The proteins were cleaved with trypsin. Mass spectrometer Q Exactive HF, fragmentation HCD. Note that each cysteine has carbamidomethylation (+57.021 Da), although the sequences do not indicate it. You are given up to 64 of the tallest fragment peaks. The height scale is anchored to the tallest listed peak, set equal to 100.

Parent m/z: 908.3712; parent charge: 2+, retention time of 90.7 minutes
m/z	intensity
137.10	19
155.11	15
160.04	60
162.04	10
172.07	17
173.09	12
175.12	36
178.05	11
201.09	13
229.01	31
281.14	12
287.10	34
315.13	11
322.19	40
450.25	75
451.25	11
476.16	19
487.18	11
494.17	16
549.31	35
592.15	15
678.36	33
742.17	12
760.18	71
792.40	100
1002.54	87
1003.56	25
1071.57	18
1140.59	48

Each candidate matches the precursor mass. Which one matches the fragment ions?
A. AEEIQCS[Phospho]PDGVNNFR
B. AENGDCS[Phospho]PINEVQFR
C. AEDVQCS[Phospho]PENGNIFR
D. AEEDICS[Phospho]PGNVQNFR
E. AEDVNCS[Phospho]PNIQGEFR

Result: B, AENGDCS[Phospho]PINEVQFR.

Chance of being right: 0.99
Peak annotations: 175.12 (y1); 322.19 (y2); 450.25 (y3); 549.31 (y4); 678.36 (y5); 792.40 (y6); 1002.54 (y8); 201.09 (b2); 315.13 (b3); 487.18 (b5); 1071.57 (y9-98); 173.09 (a2); 172.07 (NG internal); 287.10 (NGD internal)